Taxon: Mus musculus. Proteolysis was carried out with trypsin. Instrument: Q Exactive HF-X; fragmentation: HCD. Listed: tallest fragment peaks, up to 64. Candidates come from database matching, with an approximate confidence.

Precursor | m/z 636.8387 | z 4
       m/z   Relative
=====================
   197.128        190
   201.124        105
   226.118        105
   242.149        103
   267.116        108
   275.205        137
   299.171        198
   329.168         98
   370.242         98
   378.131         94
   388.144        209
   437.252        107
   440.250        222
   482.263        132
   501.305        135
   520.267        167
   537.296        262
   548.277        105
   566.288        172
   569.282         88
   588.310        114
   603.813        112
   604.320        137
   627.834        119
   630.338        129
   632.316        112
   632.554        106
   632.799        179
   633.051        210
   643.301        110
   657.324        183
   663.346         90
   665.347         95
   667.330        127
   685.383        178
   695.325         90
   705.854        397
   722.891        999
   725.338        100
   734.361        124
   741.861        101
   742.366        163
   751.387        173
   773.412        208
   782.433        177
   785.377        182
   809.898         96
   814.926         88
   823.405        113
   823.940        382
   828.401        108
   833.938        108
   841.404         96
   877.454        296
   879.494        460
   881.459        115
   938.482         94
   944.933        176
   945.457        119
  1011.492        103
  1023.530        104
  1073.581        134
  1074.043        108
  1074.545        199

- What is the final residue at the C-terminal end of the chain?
  That is lysine (K).

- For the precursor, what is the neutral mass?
  Mass (neutral) 2543.326 Da, computed as (m/z − 1.00728) × 4.

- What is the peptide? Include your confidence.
  AAVGVTGNDITTPPNKEPPPSPEKK
Certainty: 99%

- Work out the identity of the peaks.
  {"y2": 275.205, "y4": 501.305, "y6": 685.383, "y7": 782.433, "y8": 879.494, "y8(2+)": 440.250, "y13(2+)": 722.891, "y13(3+)": 482.263, "y14(2+)": 773.412, "y15(2+)": 823.940, "y19(2+)": 1023.530, "y20(2+)": 1074.043, "b3": 242.149, "b4": 299.171, "b9": 785.377, "y15-H2O(2+)": 814.926, "int(TGND)": 388.144, "int(PPNK)": 437.252, "int(PPNKEP)": 663.346, "y20(2+) 13C": 1074.545}